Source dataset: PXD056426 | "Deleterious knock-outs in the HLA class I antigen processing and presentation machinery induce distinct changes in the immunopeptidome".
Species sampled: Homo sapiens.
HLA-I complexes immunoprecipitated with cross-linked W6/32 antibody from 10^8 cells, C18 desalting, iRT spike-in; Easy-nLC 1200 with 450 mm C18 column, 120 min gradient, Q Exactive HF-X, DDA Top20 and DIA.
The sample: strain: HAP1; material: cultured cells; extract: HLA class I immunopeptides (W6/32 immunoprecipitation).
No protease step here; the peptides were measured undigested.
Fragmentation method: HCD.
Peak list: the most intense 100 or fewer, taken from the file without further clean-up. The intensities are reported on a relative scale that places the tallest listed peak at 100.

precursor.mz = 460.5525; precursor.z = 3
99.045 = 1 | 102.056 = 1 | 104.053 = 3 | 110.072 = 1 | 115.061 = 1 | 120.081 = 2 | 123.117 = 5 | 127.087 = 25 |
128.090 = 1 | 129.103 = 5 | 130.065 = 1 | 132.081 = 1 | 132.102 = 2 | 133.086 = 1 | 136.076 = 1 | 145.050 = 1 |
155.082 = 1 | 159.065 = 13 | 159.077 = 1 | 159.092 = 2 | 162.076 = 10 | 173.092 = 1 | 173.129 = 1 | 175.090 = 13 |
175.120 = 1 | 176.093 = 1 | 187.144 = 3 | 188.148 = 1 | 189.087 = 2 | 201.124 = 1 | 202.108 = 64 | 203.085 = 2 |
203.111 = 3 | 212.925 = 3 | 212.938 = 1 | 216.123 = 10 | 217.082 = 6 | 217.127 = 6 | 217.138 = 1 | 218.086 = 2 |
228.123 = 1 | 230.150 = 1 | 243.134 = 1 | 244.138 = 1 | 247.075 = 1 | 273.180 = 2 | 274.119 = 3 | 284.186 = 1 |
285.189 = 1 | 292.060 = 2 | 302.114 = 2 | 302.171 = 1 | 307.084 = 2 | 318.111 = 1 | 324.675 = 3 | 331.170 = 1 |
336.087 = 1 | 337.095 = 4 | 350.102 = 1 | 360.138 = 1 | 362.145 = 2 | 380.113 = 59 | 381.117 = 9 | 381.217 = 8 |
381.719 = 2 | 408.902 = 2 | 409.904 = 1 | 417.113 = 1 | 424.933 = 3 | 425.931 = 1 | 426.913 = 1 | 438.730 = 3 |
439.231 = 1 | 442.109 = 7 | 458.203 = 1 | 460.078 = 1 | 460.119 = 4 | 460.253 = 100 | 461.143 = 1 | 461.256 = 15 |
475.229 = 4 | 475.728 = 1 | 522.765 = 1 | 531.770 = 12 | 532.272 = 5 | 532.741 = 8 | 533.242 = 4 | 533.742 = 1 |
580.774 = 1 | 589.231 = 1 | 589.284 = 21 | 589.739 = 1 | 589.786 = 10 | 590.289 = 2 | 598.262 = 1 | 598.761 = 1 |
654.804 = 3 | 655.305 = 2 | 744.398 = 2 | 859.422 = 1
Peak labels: 132.102 (y1 +L), 273.180 (y4(2+) +TRR), 381.217 (y6(2+) +SE), 438.730 (y7(2+) +D), 531.770 (y8(2+) +W), 589.284 (y9(2+) +D), 654.804 (y10(2+) +M), 203.085 (b2 +AM), 318.111 (b3 +D), 744.398 (y6-NH3), 859.422 (y7-NH3), 522.765 (y8-H2O(2+)), 580.774 (y9-NH3(2+)), 175.090 (a2), 102.056 (immonium E), 104.053 (immonium M), 159.092 (immonium W), 176.093 (a2 iso1), 381.719 (y6(2+) iso1), 439.231 (y7(2+) iso1), 532.272 (y8(2+) iso1), 589.786 (y9(2+) iso1), 590.289 (y9(2+) iso2), 655.305 (y10(2+) iso1)
Shortlist:
1. AMDWDSETRRL (prob. 99%)
Formula: C57H90N18O20S; Precursor mass error: +4.1 ppm; Matched intensity: 19%; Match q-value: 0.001; Source protein: Ubiquitin carboxyl-terminal hydrolase 4 (USP4, Q13107); Residues: 739-749; Residues the ladder does not order: S6-E7, T8-R10